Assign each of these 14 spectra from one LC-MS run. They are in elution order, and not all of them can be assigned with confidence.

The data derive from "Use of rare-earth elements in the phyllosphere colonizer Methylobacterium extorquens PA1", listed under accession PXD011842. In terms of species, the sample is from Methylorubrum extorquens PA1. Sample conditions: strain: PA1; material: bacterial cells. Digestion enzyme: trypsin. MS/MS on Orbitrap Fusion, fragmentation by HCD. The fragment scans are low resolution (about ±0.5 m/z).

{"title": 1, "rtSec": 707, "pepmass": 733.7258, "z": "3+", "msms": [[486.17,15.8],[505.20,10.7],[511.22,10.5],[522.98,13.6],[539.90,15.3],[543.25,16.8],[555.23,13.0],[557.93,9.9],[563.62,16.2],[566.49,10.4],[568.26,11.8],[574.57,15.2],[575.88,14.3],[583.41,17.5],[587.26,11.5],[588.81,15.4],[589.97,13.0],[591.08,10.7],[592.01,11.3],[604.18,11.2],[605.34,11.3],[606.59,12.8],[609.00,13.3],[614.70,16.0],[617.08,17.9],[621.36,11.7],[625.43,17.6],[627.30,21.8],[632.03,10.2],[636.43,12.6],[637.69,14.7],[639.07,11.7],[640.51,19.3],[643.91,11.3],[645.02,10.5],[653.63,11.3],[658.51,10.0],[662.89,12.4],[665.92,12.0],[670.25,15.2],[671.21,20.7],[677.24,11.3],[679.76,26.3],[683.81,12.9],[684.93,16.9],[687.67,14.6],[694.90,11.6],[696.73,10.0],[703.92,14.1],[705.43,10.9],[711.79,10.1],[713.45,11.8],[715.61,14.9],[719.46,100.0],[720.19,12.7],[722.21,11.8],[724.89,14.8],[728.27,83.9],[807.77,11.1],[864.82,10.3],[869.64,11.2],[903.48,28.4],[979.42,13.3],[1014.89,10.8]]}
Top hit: unassigned
Measured neutral mass: 2198.156 Da

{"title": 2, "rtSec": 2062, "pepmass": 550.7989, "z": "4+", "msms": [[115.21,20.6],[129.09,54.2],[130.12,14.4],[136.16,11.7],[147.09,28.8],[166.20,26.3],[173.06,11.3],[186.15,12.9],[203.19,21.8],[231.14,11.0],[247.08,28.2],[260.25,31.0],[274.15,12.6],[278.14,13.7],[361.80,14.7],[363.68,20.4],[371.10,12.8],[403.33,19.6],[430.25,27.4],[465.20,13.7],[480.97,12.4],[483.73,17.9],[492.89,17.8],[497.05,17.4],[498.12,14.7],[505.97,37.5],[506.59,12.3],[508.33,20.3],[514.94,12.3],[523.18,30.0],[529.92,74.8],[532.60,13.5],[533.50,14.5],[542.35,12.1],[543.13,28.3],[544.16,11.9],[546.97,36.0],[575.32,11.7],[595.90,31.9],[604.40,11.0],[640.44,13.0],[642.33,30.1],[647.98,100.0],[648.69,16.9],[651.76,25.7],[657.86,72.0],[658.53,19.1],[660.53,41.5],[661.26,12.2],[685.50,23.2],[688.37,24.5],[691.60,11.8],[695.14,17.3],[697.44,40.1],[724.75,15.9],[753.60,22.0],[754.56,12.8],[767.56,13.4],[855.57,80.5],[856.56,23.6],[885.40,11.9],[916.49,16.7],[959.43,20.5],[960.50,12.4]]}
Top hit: no reliable match
Measured neutral mass: 2199.166 Da

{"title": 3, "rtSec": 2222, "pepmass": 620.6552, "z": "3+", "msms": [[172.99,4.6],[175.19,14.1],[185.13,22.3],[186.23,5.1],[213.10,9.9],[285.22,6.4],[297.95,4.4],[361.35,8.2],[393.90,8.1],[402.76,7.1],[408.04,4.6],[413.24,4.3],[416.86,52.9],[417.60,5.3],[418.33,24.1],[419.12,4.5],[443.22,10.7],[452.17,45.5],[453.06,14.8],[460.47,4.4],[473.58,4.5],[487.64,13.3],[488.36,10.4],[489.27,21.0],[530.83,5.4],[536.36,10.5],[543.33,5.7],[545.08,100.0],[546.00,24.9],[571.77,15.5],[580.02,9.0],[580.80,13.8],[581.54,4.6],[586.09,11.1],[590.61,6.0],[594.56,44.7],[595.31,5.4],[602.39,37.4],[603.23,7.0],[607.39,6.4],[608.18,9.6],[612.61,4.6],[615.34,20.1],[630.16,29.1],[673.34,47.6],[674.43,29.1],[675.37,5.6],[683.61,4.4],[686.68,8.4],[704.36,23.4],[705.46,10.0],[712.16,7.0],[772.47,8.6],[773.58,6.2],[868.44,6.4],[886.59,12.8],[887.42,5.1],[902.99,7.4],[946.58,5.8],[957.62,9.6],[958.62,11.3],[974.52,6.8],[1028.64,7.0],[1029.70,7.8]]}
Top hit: not identified
Measured neutral mass: 1858.944 Da

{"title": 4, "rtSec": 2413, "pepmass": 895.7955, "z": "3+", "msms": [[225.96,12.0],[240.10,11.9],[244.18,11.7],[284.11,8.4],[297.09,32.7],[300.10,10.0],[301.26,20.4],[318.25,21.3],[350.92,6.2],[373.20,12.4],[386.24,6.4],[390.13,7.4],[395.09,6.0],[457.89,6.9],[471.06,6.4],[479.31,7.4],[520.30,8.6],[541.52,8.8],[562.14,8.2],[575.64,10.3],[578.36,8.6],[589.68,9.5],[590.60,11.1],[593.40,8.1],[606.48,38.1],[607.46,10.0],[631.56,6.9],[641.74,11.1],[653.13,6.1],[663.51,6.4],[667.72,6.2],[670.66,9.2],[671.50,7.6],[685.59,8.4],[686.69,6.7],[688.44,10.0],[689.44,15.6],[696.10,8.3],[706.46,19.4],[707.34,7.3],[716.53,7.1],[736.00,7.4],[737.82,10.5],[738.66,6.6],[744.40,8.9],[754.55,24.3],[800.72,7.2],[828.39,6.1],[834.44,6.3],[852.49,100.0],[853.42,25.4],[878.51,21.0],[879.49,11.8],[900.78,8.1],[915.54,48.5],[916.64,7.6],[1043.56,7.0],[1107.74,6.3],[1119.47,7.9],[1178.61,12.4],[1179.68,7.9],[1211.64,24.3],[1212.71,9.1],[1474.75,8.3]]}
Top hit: no peptide assigned
Measured neutral mass: 2684.365 Da

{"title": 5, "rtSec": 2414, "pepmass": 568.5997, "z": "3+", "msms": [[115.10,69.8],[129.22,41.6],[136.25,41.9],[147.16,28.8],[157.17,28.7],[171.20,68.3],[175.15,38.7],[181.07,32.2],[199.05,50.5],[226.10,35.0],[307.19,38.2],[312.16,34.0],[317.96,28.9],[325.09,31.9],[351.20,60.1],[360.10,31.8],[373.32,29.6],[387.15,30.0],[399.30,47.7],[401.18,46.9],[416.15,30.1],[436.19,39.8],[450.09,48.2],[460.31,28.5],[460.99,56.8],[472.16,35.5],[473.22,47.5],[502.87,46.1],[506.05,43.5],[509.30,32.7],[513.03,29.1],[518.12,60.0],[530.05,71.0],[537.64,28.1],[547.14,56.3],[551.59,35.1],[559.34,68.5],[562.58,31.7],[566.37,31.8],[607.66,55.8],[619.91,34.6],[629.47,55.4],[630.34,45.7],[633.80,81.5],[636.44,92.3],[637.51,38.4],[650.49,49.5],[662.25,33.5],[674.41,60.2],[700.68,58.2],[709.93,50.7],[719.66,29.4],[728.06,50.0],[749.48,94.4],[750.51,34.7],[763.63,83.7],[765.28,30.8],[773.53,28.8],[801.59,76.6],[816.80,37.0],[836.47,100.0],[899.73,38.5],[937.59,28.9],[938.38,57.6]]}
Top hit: no reliable match
Measured neutral mass: 1702.777 Da

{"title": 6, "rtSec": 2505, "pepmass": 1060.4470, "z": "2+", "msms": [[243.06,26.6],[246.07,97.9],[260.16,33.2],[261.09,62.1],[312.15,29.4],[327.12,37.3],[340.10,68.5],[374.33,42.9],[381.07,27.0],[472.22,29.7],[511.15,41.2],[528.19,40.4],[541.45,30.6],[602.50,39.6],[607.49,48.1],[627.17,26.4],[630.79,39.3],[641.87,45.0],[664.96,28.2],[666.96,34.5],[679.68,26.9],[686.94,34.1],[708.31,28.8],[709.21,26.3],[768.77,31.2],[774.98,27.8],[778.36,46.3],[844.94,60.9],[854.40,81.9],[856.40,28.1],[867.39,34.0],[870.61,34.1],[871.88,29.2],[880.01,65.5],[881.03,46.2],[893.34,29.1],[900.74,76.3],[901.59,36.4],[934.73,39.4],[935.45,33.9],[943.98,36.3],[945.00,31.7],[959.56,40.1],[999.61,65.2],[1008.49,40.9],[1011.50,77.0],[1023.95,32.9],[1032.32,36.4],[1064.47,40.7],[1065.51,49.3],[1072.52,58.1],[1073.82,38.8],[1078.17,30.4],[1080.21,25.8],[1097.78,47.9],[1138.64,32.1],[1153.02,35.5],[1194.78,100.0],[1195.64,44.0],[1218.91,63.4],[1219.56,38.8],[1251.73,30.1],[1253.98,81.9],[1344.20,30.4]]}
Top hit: no confident match
Measured neutral mass: 2118.879 Da

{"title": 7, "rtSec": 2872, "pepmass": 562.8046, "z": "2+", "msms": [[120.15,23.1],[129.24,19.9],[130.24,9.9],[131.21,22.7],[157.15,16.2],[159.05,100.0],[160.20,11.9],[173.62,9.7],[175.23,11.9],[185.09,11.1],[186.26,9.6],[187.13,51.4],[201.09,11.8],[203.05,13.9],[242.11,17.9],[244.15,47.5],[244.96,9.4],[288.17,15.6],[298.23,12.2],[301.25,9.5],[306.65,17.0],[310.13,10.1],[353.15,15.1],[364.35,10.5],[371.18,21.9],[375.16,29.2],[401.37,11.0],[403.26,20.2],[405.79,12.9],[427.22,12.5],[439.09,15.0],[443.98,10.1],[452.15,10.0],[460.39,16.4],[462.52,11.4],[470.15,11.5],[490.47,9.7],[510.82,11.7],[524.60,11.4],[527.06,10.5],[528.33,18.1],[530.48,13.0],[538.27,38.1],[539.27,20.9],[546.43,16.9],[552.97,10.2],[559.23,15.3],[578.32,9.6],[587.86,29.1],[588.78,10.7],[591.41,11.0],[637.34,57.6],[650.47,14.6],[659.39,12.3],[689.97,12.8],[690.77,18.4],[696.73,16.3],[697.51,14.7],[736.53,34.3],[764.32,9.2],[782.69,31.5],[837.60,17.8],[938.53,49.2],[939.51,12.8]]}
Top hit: SVTTVVYMPK
Estimated confidence: near certain, 98%
Error: -0.1 ppm
Measured neutral mass: 1123.595 Da
Assigned peaks: y2 (244.15), y3 (375.16), y4 (538.27), y5 (637.34), y6 (736.53), y7 (837.60), y8 (938.53), b2 (187.13), b3 (288.17), b4-H2O (371.18), a2 (159.05), y8 iso1 (939.51)

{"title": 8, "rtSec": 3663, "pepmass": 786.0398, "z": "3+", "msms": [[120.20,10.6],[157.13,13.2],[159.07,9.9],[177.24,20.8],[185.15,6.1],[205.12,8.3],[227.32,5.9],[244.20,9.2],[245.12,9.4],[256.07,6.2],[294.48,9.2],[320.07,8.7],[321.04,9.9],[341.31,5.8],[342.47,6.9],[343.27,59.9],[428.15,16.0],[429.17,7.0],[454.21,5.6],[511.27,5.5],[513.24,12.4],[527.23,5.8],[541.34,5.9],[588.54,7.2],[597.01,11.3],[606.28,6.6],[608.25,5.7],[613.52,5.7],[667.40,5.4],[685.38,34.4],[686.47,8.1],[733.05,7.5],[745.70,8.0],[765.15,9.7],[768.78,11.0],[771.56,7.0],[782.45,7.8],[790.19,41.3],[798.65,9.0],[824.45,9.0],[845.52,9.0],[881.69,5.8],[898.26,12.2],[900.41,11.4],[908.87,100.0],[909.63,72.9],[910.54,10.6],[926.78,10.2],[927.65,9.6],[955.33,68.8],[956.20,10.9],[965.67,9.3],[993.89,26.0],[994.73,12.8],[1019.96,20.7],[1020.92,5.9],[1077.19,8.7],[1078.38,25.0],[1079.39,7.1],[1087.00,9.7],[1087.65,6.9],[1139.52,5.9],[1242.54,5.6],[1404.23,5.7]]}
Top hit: SPWGIPANYREMEGSGVNTYK
Estimated confidence: very likely, 90%
Error: +0.9 ppm
Species: Methylorubrum extorquens
Measured neutral mass: 2355.098 Da
Assigned peaks: y6++ (341.31), y11++ (608.25), y12++ (685.38), y14++ (824.45), y16++ (908.87), y18++ (993.89), y19++ (1087.00), b2 (185.15), b4 (428.15), b5 (541.34), a2 (157.13), a3 (343.27), a5 (513.24), immonium W (159.07)

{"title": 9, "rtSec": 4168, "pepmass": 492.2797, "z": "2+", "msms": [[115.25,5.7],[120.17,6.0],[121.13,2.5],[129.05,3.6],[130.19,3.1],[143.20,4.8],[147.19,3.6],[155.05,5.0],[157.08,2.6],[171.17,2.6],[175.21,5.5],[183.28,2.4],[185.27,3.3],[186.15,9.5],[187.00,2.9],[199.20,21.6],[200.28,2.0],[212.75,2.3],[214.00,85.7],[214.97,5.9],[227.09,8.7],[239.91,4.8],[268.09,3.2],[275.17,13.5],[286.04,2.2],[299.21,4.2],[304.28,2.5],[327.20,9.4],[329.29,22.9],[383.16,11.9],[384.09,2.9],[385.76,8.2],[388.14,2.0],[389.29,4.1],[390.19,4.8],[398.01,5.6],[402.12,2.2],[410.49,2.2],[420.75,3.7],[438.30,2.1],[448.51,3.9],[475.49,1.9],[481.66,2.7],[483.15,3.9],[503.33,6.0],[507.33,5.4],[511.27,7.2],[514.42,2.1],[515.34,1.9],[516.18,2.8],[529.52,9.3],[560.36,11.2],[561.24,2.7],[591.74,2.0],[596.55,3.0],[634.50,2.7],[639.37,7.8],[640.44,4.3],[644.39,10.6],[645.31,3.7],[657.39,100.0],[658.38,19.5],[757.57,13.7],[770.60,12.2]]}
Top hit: no reliable match
Measured neutral mass: 982.545 Da

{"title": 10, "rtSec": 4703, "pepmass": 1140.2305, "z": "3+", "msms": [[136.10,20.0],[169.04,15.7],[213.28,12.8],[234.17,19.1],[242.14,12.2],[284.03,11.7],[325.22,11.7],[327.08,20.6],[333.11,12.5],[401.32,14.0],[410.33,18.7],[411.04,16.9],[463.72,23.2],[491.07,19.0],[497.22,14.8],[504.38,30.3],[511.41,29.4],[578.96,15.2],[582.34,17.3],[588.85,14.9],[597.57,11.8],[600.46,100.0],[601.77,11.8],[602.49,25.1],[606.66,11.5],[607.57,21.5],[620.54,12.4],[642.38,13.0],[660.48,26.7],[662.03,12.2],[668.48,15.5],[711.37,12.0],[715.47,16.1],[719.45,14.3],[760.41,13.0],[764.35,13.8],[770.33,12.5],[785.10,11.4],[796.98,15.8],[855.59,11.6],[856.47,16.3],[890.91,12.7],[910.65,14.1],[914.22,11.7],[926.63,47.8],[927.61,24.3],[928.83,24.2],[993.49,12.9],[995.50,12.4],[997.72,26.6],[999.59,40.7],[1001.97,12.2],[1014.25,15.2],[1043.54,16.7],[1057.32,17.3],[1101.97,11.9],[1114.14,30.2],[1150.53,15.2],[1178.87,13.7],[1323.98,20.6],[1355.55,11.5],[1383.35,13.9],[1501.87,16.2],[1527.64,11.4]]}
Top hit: unknown
Measured neutral mass: 3417.670 Da

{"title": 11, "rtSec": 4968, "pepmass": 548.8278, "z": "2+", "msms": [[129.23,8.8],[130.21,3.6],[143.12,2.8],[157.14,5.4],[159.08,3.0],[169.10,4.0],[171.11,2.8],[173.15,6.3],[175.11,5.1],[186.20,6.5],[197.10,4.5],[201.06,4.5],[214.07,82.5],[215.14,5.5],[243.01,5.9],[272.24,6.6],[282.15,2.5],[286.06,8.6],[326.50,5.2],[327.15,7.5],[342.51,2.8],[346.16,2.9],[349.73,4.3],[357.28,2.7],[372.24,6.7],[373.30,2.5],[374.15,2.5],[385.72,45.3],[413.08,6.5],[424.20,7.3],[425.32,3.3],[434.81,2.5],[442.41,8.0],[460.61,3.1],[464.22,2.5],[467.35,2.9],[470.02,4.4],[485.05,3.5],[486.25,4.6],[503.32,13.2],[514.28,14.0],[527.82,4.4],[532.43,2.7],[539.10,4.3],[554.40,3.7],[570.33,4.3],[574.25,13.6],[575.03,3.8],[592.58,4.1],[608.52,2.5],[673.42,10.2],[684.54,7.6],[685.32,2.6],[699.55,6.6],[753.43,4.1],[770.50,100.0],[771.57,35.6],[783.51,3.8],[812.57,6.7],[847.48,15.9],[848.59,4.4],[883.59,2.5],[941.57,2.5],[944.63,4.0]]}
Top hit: unknown
Measured neutral mass: 1095.641 Da

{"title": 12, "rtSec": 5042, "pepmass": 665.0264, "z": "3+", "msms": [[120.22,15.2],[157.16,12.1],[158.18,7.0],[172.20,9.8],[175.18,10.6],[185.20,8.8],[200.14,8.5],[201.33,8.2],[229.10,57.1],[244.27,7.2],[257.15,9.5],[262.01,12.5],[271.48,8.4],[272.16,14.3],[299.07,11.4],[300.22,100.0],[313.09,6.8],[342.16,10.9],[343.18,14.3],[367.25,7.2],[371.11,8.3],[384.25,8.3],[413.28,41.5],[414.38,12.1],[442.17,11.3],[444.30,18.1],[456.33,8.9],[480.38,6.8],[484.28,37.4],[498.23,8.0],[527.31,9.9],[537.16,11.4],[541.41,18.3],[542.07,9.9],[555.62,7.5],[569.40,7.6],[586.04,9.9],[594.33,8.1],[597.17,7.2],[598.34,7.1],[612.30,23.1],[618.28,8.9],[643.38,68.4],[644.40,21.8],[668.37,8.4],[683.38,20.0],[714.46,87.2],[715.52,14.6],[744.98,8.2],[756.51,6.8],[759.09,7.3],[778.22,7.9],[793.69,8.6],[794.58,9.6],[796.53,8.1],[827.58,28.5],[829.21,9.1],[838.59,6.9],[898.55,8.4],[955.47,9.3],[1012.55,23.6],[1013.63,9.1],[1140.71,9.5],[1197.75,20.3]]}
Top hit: unassigned
Measured neutral mass: 1992.057 Da

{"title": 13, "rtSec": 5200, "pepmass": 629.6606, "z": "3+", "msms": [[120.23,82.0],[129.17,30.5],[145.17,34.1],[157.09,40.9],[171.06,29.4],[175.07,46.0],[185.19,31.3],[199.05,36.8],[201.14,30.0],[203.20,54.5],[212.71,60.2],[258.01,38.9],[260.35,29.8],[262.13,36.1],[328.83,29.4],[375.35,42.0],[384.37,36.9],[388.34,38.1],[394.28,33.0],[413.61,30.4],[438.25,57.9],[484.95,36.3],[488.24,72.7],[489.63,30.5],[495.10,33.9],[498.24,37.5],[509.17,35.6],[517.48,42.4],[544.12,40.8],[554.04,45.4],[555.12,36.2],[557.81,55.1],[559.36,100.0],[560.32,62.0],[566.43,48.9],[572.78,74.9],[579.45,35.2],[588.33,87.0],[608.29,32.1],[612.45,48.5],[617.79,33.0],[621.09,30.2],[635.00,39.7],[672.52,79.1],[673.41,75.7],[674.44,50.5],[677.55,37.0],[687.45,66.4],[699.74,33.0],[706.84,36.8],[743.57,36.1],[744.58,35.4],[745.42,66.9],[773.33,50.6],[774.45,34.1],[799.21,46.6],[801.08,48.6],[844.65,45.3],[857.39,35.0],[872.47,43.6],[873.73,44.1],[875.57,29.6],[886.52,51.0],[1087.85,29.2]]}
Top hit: not identified
Measured neutral mass: 1885.960 Da

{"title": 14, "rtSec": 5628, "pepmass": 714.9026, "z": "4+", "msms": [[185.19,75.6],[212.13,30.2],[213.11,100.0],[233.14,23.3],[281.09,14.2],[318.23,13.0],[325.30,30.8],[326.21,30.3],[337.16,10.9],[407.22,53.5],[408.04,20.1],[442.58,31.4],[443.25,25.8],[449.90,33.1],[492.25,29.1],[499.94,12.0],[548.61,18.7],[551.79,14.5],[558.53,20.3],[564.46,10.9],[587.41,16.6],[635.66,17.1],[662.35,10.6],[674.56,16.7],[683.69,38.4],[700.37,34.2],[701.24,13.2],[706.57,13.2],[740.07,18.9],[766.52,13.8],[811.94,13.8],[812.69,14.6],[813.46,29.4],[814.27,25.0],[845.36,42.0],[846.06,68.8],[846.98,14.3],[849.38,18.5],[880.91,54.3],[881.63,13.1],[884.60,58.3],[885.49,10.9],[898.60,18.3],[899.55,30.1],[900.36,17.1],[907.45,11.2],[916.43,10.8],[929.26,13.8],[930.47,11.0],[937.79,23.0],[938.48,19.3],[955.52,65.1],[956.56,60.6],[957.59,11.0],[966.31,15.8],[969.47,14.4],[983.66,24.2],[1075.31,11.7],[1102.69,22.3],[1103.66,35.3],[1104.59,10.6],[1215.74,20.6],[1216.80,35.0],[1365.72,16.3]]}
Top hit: no peptide assigned
Measured neutral mass: 2855.581 Da